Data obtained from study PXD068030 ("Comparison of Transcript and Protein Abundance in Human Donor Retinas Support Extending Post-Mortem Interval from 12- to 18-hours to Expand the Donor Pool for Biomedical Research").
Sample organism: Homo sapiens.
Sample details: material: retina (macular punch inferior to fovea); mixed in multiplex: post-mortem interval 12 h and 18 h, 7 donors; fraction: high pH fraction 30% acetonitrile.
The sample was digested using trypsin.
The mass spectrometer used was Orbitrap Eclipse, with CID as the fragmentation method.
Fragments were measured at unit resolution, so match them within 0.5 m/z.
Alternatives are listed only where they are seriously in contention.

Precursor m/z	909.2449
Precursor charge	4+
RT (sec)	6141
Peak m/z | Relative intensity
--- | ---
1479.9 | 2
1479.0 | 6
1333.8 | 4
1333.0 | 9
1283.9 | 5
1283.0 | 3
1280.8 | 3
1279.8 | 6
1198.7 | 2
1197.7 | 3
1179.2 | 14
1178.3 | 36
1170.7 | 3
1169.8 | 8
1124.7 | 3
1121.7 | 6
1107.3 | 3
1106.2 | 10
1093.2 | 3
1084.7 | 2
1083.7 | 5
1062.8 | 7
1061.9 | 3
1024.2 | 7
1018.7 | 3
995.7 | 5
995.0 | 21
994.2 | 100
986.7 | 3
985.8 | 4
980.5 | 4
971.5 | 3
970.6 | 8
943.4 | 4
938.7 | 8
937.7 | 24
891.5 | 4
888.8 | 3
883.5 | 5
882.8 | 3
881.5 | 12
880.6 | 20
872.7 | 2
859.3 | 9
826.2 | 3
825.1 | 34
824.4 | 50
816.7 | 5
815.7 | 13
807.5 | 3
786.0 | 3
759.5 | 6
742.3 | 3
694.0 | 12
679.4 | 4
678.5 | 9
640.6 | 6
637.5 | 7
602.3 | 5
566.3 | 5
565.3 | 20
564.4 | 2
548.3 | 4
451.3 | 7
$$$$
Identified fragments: {"y1+": 451.3, "y2+": 565.3, "y3+": 678.5, "y4+": 807.5, "y5+": 970.6, "y8+": 1279.8, "y17++": 1124.7, "b10++": 694.0, "b13++": 880.6, "b14++": 937.7, "b15++": 994.2, "b17++": 1093.2, "b18++": 1121.7, "b19++": 1178.3, "b22++": 1333.0, "y2-NH3+": 548.3, "b12++ or y12++": 824.4, "y2+ iso1": 566.3, "y3+ iso1": 679.4, "y5+ iso1": 971.5}
Shortlist:
1. [+304.2071]-HLEGMSDQAIMELNLPTGIPIVYELNK[+304.2071] (prob. 99%)
Mods: a TMTpro tag on the N-terminus and a TMTpro tag on K27
Precursor error: +1.7 ppm
Share of listed intensity explained: 55%
Protein: Phosphoglycerate mutase 2 (PGAM2, P15259)
Residues: 196-222
Taxon: Homo sapiens
Observed mass: 3632.950 Da
Residues the ladder does not order: H1-I10, M11-L13, P16-T17, P20-V22